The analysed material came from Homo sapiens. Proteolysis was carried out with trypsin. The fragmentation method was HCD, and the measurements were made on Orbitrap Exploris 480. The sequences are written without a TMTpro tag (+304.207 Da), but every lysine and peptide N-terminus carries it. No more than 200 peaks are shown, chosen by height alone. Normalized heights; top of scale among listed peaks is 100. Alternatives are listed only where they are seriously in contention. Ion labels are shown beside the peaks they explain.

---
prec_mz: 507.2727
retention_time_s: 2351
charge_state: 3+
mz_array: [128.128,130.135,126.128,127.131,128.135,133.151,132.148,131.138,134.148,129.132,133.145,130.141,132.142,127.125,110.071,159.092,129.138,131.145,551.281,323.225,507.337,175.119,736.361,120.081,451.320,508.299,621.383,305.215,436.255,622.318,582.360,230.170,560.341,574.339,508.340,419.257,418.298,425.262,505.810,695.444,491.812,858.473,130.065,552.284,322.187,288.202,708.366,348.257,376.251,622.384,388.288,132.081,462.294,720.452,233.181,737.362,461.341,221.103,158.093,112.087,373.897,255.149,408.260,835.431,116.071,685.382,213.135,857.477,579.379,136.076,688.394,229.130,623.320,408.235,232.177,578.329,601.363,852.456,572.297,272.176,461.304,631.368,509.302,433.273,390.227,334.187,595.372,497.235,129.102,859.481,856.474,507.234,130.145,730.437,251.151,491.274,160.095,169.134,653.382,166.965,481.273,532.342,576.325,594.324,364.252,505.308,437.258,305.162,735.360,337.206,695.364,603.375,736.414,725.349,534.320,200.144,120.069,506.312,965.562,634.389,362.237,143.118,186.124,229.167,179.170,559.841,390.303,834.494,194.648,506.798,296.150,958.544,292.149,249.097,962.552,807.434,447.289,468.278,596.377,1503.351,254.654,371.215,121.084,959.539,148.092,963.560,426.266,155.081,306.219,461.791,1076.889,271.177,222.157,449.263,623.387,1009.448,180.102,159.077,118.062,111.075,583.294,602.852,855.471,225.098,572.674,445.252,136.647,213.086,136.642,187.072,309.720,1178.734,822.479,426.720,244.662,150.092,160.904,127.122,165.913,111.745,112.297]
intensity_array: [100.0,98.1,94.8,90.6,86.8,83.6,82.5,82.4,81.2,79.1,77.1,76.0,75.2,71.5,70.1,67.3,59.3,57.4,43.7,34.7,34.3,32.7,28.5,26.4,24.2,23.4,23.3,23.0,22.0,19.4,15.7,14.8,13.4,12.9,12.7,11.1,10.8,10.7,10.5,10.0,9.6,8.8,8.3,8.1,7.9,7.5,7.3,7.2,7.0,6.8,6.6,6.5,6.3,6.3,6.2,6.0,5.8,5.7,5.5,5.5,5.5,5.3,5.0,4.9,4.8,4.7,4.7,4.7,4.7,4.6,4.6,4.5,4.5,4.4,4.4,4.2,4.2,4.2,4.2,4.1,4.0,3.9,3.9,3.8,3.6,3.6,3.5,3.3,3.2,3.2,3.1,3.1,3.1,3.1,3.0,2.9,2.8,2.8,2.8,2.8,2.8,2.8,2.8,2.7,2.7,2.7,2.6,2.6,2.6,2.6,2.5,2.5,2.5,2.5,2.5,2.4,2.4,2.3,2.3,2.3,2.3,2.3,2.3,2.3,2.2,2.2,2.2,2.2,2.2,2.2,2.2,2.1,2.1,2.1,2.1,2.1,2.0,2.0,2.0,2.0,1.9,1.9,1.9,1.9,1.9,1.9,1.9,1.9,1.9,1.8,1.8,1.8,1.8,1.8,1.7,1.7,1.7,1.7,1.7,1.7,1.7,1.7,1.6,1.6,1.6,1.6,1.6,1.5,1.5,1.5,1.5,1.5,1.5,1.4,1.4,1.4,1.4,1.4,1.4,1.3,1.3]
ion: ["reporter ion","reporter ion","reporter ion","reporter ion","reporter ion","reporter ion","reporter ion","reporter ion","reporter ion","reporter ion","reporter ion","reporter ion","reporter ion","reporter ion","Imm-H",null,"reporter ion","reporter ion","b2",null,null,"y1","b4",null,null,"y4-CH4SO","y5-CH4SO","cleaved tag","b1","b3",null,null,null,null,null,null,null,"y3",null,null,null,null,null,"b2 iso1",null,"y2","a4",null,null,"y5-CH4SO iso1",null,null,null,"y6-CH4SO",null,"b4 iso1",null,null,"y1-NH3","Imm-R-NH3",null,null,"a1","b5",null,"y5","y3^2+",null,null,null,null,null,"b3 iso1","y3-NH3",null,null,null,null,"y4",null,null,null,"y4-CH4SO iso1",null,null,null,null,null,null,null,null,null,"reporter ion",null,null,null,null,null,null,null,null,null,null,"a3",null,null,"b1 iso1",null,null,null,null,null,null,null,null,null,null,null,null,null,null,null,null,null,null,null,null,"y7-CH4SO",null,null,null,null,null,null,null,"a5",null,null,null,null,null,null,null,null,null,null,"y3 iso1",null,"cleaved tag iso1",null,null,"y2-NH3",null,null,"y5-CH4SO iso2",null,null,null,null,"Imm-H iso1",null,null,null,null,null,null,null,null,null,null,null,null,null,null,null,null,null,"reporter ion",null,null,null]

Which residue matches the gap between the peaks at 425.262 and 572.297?
Between the peaks lies a gap of 147.035, matching methionine (M) with oxidation, for which the residue mass is 147.035.

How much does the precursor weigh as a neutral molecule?
The calculation (m/z − 1.00728) × 3 returns 1518.796 Da.

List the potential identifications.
{"MDANVLM[Oxidation]HLR": 0.99}

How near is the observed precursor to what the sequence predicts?
The computed m/z is 507.2730; the error is therefore -0.6 ppm.

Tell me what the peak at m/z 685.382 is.
The identity of the m/z 685.382 peak is y5: the last 5 residues (LMHLR), charge 1+.

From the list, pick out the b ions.
b1, b2, b3, b4 and b5.

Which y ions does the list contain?
y1, y2, y3, y4 and y5.